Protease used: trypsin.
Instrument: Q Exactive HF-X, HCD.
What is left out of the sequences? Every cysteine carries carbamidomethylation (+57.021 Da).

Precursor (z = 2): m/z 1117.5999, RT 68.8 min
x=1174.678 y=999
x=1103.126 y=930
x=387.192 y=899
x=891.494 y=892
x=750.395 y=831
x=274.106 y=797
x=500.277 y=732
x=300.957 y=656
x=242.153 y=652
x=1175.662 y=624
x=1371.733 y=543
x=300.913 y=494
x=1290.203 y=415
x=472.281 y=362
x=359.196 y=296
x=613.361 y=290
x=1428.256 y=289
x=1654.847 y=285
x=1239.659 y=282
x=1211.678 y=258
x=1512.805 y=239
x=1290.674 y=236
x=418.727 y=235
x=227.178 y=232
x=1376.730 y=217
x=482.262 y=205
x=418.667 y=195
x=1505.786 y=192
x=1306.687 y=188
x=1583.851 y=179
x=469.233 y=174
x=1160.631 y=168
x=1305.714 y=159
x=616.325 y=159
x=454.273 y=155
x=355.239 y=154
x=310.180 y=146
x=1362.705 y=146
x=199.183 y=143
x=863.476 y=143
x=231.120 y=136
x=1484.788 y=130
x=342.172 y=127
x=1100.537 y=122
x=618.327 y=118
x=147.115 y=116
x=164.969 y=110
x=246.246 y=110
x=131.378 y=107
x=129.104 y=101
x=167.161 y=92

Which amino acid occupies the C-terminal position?
Lysine (K).

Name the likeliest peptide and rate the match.
IQLTCIEAMPTLLPMFVEK, probability 99%

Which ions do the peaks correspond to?
y1-H2O	129.104
y1	147.115
b2	242.153
b3	355.239
b5	616.325
y6	750.395
y7	863.476
y10	1174.678
y11	1305.714
b12	1371.733
y12	1376.730
b13	1484.788
y13	1505.786

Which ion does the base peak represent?
m/z 1174.678 is labelled y10, which refers to the last 10 residues (PTLLPMFVEK), charge 1+.

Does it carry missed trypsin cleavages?
No missed sites.